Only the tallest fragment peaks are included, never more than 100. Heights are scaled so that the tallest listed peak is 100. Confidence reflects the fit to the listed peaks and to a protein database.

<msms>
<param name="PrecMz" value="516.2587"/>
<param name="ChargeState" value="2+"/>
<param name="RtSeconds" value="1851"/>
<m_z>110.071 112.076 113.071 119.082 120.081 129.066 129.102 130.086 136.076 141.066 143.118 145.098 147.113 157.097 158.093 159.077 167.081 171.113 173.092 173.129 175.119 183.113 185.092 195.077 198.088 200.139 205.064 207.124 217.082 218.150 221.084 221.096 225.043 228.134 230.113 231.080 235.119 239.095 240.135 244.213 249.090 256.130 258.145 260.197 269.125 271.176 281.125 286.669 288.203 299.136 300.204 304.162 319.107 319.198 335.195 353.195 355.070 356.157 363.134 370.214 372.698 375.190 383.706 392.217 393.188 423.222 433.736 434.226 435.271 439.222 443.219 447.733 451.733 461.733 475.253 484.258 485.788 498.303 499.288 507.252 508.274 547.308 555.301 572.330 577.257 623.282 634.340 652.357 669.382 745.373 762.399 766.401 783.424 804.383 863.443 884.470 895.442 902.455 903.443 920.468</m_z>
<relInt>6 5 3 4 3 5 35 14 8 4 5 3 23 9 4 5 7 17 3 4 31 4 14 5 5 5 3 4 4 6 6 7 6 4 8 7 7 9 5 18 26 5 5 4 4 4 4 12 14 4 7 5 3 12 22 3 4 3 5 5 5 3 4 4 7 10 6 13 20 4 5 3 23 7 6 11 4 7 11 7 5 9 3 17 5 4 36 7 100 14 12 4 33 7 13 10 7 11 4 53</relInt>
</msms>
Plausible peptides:
- M[Oxidation]TNPHFIR [0.99]
Calculated monoisotopic mass: 1030.5018 Da; Explained intensity: 40%; Bond coverage: 7 of 7; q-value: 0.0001; From protein: Myosin heavy chain (EHI_110180, C4LU72); Location: 682-689; Protein's organism: Entamoeba histolytica
Peak assignments:
* 175.119 = y1
* 288.203 = y2
* 435.271 = y3
* 572.330 = y4
* 286.669 = y4++
* 669.382 = y5
* 335.195 = y5++
* 783.424 = y6
* 392.217 = y6++
* 884.470 = y7
* 249.090 = b2
* 363.134 = b3
* 158.093 = y1-NH3
* 271.176 = y2-NH3
* 555.301 = y4-NH3
* 652.357 = y5-NH3
* 766.401 = y6-NH3
* 383.706 = y6-NH3++
* 433.736 = y7-H2O++
* 434.226 = y7-NH3++
* 185.092 = b2-CH4SO
* 231.080 = b2-H2O
* 299.136 = b3-CH4SO
* 221.096 = a2
* 484.258 = precursor-CH4SO++
* 507.252 = precursor-H2O++
* 110.071 = H immonium
* 120.081 = F immonium

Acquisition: The biological source of the sample is Entamoeba histolytica HM-1:IMSS. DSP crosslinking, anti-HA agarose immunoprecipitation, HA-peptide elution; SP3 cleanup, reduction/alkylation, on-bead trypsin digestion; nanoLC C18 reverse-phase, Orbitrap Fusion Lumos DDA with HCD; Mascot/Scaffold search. Sample details: strain: HM-1:IMSS; material: trophozoites; genotype: HA-EhRacM overexpression; treatment: DSP crosslinking; medium: BIS medium; extract: anti-HA co-immunoprecipitation eluate. The peptides come from proteins digested with trypsin. Spectra from Orbitrap Fusion Lumos.